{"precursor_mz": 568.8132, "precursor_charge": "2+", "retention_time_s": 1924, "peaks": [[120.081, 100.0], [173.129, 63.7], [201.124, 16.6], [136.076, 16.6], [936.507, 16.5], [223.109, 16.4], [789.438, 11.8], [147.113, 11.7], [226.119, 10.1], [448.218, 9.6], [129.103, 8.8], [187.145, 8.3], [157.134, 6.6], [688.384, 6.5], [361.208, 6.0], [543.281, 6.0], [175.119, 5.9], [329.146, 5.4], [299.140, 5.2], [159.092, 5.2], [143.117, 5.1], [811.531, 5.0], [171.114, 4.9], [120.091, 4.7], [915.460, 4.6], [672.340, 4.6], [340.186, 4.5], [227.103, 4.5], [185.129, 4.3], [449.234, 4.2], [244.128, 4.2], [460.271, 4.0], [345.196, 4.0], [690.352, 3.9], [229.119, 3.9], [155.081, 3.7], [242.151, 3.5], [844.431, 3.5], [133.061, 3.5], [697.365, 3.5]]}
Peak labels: 147.113 = y1, 361.208 = y3, 460.271 = y4, 688.384 = y6, 789.438 = y7, 936.507 = y8, 201.124 = b2, 449.234 = b4, 129.103 = y1-18, 244.128 = y2-18, 173.129 = a2, 229.119 = int(DL), 120.081 = immonium F
Putative peptide: SLFTDLVVDK, firm, 99%
Elemental formula: C52H85N11O17 | Calculated monoisotopic mass: 1135.6125 Da | Precursor error: -0.6 ppm | Intensity explained: 61% | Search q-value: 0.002 | Species: Mus musculus | Cleavage: one end was not made by the enzyme

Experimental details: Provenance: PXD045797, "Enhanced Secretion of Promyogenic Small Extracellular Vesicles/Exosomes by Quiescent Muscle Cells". The analysed material came from Mus musculus. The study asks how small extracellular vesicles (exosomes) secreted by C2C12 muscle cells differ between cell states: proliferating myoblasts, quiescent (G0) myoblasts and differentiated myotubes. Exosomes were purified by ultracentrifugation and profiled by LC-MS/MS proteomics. Digested with trypsin. Fragment spectra were generated by HCD and measured on Orbitrap Exploris 240.